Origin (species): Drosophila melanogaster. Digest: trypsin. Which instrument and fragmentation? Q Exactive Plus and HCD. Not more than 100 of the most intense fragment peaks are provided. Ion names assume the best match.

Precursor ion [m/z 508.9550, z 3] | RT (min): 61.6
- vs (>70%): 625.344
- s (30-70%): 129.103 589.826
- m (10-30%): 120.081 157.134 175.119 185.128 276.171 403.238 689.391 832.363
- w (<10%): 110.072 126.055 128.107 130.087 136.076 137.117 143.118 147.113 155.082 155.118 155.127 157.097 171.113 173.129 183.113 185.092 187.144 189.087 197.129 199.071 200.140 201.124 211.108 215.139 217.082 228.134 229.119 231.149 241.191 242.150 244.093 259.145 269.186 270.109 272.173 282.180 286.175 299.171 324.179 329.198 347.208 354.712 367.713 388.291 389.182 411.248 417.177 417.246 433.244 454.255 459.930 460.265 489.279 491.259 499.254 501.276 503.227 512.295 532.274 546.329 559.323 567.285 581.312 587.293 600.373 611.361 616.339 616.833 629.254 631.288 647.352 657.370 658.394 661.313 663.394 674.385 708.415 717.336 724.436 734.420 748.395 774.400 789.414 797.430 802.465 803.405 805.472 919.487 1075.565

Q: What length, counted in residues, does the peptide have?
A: 12 residues long.

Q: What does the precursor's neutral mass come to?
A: The expression (m/z − 1.00728) × 3 evaluates to 1523.843 Da.

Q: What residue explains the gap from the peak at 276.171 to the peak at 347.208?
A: The match is alanine (A): gap 71.037, residue mass 71.037.

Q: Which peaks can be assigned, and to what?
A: 175.119 (y1); 587.293 (y4); 797.430 (y6); 589.826 (y9^2+); 625.344 (y10^2+); 689.391 (y11^2+); 459.930 (y11^3+); 276.171 (b2); 347.208 (b3); 581.312 (y9-NH3^2+); 616.339 (y10-H2O^2+); 616.833 (y10-NH3^2+); 259.145 (b2-NH3); 329.198 (b3-H2O); 120.081 (immonium F); 460.265 (y11^3+ isotope)

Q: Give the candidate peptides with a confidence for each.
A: FKAPQRPIPWER
Reliability: confident, 99%
Could also be: none in contention